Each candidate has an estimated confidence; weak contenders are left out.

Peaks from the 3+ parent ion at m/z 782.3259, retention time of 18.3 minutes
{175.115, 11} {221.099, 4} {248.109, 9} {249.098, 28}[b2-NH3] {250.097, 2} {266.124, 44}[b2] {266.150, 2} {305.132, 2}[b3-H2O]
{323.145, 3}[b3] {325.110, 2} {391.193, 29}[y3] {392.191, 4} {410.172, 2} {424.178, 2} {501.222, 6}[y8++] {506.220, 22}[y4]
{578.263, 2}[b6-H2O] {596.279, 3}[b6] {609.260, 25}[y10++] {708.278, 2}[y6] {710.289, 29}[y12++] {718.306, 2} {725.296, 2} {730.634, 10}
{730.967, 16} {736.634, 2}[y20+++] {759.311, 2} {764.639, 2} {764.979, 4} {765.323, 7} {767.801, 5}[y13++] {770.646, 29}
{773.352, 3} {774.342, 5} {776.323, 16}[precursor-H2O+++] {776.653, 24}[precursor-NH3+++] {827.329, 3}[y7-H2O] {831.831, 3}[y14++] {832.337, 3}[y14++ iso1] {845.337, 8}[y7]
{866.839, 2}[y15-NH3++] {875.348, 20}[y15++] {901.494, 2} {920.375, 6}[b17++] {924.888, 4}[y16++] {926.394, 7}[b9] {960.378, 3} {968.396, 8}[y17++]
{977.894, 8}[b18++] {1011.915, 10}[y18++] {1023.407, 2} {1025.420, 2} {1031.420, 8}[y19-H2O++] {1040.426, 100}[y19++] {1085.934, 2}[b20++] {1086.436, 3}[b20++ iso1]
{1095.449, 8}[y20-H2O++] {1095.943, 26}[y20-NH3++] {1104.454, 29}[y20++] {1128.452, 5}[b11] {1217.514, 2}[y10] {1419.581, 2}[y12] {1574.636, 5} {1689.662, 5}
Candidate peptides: {"HQGSSVSQDSDSERHSDDSER": 0.99}
Chemical formula: C88H137N33O43
Explained intensity: 78%
Bond coverage: 16 of 20
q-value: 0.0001
Source protein: Filaggrin (FLG, P20930)
Residues: 1265-1285

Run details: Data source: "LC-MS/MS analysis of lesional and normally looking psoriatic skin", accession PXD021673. Sample species: Homo sapiens. Sample details: material: healthy skin; clinical group: healthy volunteer. For digestion, trypsin was used. Instrument: Q Exactive, HCD.